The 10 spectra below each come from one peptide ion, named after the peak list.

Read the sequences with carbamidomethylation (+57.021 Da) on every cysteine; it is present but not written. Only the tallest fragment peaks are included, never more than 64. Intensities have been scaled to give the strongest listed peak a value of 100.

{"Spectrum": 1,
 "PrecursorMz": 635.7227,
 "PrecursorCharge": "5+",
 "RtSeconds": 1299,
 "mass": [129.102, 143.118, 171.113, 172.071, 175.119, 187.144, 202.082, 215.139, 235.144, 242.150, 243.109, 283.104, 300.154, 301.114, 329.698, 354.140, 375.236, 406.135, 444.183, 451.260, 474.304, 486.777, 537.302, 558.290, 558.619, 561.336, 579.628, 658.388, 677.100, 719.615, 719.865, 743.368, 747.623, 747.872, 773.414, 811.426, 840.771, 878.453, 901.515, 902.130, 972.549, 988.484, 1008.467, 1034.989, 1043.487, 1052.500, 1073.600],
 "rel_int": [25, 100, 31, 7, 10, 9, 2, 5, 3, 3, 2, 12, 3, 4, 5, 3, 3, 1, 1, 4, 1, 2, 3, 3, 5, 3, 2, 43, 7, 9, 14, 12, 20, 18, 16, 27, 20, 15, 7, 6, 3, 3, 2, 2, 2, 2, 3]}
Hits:
* GLEGNANSPAHLRGPEQTSGQTAKDPSVSIR | fairly confident
Modifications: none; Calculated mass: 3173.5814 Da; Share of listed intensity explained: 65%; Residues whose order the peaks leave open: G1-L2, G4-N5, N7-S8, P9-Q21, S29-I30
Labelled peaks:
143.118 → a2
171.113 → b2
172.071 → GN internal
175.119 → y1
202.082 → NS internal
243.109 → GNA internal
283.104 → EGN-H2O internal
300.154 → b3
301.114 → EGN internal
329.698 → y6++
375.236 → y3
451.260 → y8++
474.304 → y4
486.777 → y9++
537.302 → y10++
561.336 → y5
658.388 → y6
773.414 → y7
811.426 → y23+++
878.453 → y25+++
901.515 → y8
902.130 → y26+++
972.549 → y9
1073.600 → y10

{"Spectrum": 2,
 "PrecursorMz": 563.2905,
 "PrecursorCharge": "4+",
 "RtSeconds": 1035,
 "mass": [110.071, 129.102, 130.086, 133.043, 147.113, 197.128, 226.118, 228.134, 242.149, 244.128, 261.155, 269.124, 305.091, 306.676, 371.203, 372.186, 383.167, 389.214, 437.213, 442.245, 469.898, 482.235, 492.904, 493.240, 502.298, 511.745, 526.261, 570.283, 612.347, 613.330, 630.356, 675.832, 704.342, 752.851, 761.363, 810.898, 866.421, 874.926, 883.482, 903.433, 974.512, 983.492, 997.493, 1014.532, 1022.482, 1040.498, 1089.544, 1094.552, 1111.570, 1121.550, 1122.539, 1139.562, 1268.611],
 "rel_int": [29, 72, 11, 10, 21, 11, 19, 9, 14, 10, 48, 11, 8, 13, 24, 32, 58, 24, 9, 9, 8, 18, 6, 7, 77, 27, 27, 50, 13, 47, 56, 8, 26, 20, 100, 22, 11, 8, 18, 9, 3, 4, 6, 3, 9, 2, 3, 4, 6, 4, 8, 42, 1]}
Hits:
* CGSKDNIKHVPGGGNVQIQNK | confident
Modifications: only the fixed ones; Calculated mass: 2249.1335 Da; Share of listed intensity explained: 87%; Residues whose order the peaks leave open: C1-S3, K4-K8
Labelled peaks:
110.071 → imm. H
129.102 → y1-H2O
130.086 → y1-NH3
133.043 → a1
147.113 → y1
197.128 → VP internal
228.134 → NI internal
242.149 → QI internal
244.128 → y2-NH3
261.155 → y2
269.124 → PGGG internal
305.091 → b3
371.203 → y3-H2O
372.186 → y3-NH3
383.167 → PGGGN internal
389.214 → y3
469.898 → b14+++
482.235 → PGGGNV internal
502.298 → y4
511.745 → b9-H2O++
570.283 → b10++
613.330 → y5-NH3
630.356 → y5
675.832 → b13++
704.342 → b14++
752.851 → b15-NH3++
761.363 → b15++
810.898 → b16++
866.421 → b17-NH3++
874.926 → b17++
903.433 → b8
1014.532 → y10
1022.482 → b9-H2O
1040.498 → b9
1094.552 → y11-NH3
1111.570 → a10
1121.550 → b10-H2O
1122.539 → b10-NH3
1139.562 → b10

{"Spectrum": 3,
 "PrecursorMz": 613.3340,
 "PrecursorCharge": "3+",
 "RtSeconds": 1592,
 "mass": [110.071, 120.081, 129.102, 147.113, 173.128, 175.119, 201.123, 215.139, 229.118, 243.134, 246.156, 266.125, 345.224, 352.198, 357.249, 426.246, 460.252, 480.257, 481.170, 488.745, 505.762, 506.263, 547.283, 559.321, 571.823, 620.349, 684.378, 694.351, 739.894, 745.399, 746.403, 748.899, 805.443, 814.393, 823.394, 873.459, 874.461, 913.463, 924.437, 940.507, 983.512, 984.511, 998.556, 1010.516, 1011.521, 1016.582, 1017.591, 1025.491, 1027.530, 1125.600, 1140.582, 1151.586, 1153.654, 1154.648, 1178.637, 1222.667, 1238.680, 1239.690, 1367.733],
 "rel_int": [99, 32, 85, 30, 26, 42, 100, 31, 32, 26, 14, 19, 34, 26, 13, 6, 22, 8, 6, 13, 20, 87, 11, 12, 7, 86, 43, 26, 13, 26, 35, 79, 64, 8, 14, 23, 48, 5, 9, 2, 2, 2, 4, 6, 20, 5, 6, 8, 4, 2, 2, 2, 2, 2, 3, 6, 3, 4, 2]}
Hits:
* DIIEQPVLVQGNSNRR | fairly confident
Modifications: none; Calculated mass: 1836.9806 Da; Share of listed intensity explained: 36%; Residues whose order the peaks leave open: D1-I2, V7-R15
Labelled peaks:
175.119 → y1
201.123 → a2
229.118 → b2
571.823 → y10++
620.349 → y11++
684.378 → y12++
739.894 → y13-H2O++
748.899 → y13++
805.443 → y14++
814.393 → y7-NH3
913.463 → y8-NH3
1222.667 → y11-NH3
1239.690 → y11

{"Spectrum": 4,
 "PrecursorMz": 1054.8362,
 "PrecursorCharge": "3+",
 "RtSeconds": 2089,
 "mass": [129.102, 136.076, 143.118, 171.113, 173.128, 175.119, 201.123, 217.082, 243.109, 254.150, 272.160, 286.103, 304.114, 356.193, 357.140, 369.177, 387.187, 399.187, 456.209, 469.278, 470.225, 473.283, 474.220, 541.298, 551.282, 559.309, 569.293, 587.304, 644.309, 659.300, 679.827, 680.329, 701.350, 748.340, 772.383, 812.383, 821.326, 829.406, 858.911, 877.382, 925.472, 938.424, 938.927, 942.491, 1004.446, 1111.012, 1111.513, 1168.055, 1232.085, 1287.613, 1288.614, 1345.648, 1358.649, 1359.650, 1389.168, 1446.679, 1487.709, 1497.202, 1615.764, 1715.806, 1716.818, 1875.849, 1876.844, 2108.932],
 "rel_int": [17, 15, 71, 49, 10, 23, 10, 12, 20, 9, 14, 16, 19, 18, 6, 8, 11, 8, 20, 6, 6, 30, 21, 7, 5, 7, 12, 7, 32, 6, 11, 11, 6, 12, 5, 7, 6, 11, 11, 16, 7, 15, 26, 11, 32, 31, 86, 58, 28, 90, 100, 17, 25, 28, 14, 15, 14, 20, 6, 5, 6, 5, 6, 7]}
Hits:
* AVTDSINQLITMCTQQAPGQKECDNALR | confident
Modifications: only the fixed ones; Calculated mass: 3161.4904 Da; Share of listed intensity explained: 68%; Residues whose order the peaks leave open: A1-V2, I10-M12, T14-Q16, P18-K21, C23-D24, N25-L27
Labelled peaks:
143.118 → a2
171.113 → b2
173.128 → VT-CO internal
175.119 → y1
201.123 → VT internal
217.082 → TD internal
243.109 → NQ internal
254.150 → b3-H2O
272.160 → b3
286.103 → TDS-H2O internal
304.114 → TDS internal
356.193 → INQ internal
369.177 → b4-H2O
387.187 → b4
456.209 → b5-H2O
469.278 → INQL internal
473.283 → y4
474.220 → b5
559.309 → a6
569.293 → b6-H2O
587.304 → b6
644.309 → y11++
679.827 → y12++
680.329 → y12++ isotope
701.350 → b7
748.340 → y6
812.383 → b8-NH3
829.406 → b8
877.382 → y7
938.424 → y16++
938.927 → y16++ isotope
942.491 → b9
1111.012 → y19++
1287.613 → y11
1288.614 → y22++
1358.649 → y12
1359.650 → y12 isotope
1715.806 → y15
1716.818 → y15 isotope
1875.849 → y16
1876.844 → y16 isotope

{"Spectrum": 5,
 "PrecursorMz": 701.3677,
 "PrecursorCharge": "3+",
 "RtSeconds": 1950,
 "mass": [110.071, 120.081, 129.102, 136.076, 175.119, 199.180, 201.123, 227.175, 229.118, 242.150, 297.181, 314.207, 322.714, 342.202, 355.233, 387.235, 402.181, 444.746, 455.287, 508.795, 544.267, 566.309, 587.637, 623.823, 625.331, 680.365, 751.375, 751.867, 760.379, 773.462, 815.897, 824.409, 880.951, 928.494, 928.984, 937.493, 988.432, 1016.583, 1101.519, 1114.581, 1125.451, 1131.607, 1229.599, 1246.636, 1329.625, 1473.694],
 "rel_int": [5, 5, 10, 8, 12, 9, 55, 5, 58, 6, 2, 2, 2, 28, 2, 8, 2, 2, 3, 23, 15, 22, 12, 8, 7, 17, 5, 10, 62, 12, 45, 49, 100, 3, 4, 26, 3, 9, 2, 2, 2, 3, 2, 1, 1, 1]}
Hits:
* DLILQCLDDKDESIRLR | confident
Modifications: only the fixed ones; Calculated mass: 2101.0838 Da; Share of listed intensity explained: 92%; Residues whose order the peaks leave open: D1-L2, S13-L16
Labelled peaks:
175.119 → y1
199.180 → LI-CO internal
201.123 → a2
227.175 → LI internal
229.118 → b2
242.150 → LQ internal
314.207 → a3
322.714 → y5++
342.202 → b3
355.233 → ILQ internal
387.235 → y6++
402.181 → LQC internal
444.746 → y7++
455.287 → b4
508.795 → y8++
566.309 → y9++
587.637 → y14+++
623.823 → y10++
625.331 → y15+++
680.365 → y11++
751.375 → y12-H2O++
751.867 → y12-NH3++
760.379 → y12++
773.462 → y6
815.897 → y13-NH3++
824.409 → y13++
880.951 → y14++
928.494 → y15-H2O++
928.984 → y15-NH3++
937.493 → y15++
1016.583 → y8
1114.581 → y9-NH3
1131.607 → y9
1246.636 → y10
1329.625 → b11

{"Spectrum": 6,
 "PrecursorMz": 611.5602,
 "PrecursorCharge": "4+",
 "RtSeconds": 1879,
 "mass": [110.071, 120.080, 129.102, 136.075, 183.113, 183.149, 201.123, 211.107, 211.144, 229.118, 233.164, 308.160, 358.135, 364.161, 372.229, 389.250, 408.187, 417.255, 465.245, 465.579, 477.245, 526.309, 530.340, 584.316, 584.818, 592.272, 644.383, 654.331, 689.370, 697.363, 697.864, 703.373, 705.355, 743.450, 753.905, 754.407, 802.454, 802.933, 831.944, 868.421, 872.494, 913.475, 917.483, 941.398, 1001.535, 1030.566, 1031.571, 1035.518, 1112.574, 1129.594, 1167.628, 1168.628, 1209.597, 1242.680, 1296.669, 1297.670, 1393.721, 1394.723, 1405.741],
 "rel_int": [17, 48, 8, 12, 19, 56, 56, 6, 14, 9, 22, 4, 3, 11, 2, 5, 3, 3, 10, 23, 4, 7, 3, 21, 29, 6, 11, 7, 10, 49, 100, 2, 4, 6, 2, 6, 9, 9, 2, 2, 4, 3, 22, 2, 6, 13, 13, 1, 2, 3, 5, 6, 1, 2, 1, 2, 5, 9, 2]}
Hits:
* FINDQYEKYLQEEVNINRK | confident
Modifications: none; Calculated mass: 2442.2179 Da; Share of listed intensity explained: 21%; Residues whose order the peaks leave open: F1-Q5, E7-K8, N17-K19
Labelled peaks:
120.080 → imm. F
129.102 → y1-H2O
136.075 → imm. Y
233.164 → a2
372.229 → y6++
417.255 → y3
530.340 → y4
592.272 → b9-H2O++
644.383 → y5
703.373 → y11++
743.450 → y6
831.944 → y13++
872.494 → y7
913.475 → y14++
1001.535 → y8
1112.574 → y9-NH3
1129.594 → y9
1242.680 → y10
1405.741 → y11

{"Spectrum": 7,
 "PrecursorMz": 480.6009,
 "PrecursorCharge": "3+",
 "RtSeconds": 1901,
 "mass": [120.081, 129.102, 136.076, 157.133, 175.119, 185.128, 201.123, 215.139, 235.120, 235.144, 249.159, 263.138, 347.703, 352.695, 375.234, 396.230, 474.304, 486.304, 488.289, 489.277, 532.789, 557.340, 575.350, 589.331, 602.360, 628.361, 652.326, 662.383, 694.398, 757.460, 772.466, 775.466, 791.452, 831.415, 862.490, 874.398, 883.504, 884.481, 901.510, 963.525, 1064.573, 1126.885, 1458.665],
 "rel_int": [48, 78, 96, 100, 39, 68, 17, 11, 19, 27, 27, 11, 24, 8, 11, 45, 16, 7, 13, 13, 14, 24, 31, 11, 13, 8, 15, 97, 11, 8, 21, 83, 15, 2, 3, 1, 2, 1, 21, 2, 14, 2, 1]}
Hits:
* VYLYEGLLGKER | confident
Modifications: none; Calculated mass: 1438.7820 Da; Share of listed intensity explained: 26%; Residues whose order the peaks leave open: V1-Y2, G6-L7, G9-E11
Labelled peaks:
136.076 → imm. Y
175.119 → y1
235.144 → a2
263.138 → b2
489.277 → y4
532.789 → y9++
589.331 → y10++
602.360 → y5
772.466 → y7
883.504 → y8-H2O
884.481 → y8-NH3
901.510 → y8
1064.573 → y9

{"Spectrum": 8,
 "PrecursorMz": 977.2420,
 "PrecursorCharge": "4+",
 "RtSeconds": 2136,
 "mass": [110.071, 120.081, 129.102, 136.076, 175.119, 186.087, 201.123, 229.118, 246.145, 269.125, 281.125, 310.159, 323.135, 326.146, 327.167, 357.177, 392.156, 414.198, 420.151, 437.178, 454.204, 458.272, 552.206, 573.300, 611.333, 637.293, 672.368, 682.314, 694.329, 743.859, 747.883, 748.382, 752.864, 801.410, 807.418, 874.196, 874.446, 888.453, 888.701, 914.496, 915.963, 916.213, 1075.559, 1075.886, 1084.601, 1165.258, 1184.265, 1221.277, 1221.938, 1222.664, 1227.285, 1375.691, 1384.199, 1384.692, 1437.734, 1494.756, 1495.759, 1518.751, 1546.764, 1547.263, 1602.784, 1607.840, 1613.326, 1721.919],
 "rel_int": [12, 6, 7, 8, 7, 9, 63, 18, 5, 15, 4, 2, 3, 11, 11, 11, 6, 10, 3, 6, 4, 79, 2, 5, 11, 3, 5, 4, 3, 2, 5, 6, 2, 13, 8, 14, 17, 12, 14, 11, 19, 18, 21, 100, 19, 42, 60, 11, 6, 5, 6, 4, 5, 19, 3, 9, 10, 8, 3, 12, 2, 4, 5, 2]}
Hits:
* DIQGPGNPQCFSLRTEQGTVLIGSEHGLIEVDPVSR | fairly confident
Modifications: only the fixed ones; Calculated mass: 3904.9378 Da; Share of listed intensity explained: 43%; Residues whose order the peaks leave open: D1-I2, P5-N7, P8-L21, S24-E25, G27-L28, P33-S35
Labelled peaks:
110.071 → imm. H
120.081 → imm. F
175.119 → y1
201.123 → a2
229.118 → b2
269.125 → PGN internal
326.146 → GPGN internal
357.177 → b3
414.198 → b4
458.272 → y4
573.300 → y5
611.333 → y11++
672.368 → y6
682.314 → b7
747.883 → y14++
748.382 → y14++ isotope
801.410 → y7
914.496 → y8
1075.559 → y29+++
1084.601 → y10
1437.734 → y13
1494.756 → y14
1495.759 → y14 isotope
1607.840 → y15

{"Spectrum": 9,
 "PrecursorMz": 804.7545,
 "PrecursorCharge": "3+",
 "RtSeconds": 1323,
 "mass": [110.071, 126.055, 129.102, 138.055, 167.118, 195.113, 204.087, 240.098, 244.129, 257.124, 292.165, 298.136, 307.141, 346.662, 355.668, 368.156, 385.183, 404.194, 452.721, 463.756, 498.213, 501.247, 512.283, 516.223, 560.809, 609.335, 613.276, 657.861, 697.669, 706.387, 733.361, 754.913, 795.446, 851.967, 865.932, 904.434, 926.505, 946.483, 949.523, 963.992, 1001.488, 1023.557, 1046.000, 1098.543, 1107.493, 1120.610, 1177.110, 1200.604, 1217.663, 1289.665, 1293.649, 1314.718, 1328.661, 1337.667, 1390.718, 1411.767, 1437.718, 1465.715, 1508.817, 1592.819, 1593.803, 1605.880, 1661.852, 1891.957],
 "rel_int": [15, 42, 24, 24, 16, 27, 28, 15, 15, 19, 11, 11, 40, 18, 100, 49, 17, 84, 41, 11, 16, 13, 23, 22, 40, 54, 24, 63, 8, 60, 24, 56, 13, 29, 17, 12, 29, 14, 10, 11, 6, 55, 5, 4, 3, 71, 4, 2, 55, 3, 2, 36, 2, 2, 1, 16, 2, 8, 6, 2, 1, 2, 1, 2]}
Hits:
* QQQMPPPPPPPPPPPPAGGTGGKGK | confident
Modifications: none; Calculated mass: 2411.2420 Da; Share of listed intensity explained: 61%; Residues whose order the peaks leave open: P15-K25
Labelled peaks:
129.102 → y1-H2O
167.118 → PP-CO internal
195.113 → PP internal
240.098 → b2-NH3
257.124 → b2
292.165 → PPP internal
368.156 → b3-NH3
385.183 → b3
463.756 → y11++
498.213 → b4-H2O
512.283 → y12++
516.223 → b4
560.809 → y13++
609.335 → y14++
613.276 → b5
657.861 → y15++
706.387 → y16++
754.913 → y17++
851.967 → y19++
904.434 → b8
926.505 → y11
1001.488 → b9
1023.557 → y12
1098.543 → b10
1120.610 → y13
1217.663 → y14
1314.718 → y15
1411.767 → y16
1508.817 → y17
1605.880 → y18

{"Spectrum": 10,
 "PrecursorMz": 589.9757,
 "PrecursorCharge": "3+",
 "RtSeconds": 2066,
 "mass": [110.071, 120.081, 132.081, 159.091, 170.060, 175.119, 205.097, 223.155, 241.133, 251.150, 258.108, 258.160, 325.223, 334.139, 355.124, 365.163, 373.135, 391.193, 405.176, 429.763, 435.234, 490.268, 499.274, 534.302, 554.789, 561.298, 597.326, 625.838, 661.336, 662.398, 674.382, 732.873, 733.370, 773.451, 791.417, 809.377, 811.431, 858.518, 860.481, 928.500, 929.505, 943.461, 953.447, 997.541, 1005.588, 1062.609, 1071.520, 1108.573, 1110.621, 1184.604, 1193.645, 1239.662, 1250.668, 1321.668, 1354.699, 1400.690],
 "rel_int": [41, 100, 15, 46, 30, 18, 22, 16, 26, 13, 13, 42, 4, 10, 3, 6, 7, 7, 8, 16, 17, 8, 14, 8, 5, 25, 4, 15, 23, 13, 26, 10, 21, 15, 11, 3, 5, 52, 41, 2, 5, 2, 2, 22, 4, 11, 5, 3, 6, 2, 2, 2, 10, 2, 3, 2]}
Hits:
* FGEAIGMGFPVKVPYR | fairly confident
Modifications: none; Calculated mass: 1766.9178 Da; Share of listed intensity explained: 39%; Residues whose order the peaks leave open: F1-G2, P10-V11, P14-Y15
Labelled peaks:
120.081 → imm. F
175.119 → y1
205.097 → b2
258.108 → GEA internal
325.223 → PVK internal
334.139 → b3
405.176 → b4
429.763 → y7++
435.234 → y3
534.302 → y4
597.326 → y10++
625.838 → y11++
662.398 → y5
858.518 → y7
1005.588 → y8
1062.609 → y9
1193.645 → y10
1250.668 → y11

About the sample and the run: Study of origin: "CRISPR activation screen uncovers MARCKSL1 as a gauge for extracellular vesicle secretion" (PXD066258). Sample species: Homo sapiens. TurboID streptavidin pull-down gel bands; reduction, alkylation, in-gel trypsin digestion. Protein cleavage by trypsin. Precursor fragmentation: HCD.